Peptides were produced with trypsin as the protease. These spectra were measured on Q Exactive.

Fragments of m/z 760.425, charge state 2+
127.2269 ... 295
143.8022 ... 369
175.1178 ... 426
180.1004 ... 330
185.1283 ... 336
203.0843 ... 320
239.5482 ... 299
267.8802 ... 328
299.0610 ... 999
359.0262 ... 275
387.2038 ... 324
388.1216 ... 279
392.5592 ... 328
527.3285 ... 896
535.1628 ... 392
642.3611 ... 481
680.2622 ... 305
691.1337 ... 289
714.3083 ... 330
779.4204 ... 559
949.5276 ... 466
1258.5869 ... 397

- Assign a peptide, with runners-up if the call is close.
  LAMAALAVHDAPALR
Est. probability: 0.99

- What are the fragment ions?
  175.12 (y(1)), 185.13 (b(2)), 387.20 (b(4)), 527.33 (y(5)), 642.36 (b(7)), 779.42 (y(7)), 949.53 (y(9))

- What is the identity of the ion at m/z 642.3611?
  The signal at m/z 642.3611 corresponds to b(7), namely the first 7 residues (LAMAALA), charge 1+.

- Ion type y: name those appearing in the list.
  y1, y5, y7 and y9.

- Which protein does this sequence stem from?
  Holliday junction branch migration complex subunit RuvA (ruvA, P9WGW3), residues 84 to 98.

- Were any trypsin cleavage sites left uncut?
  Count: 0.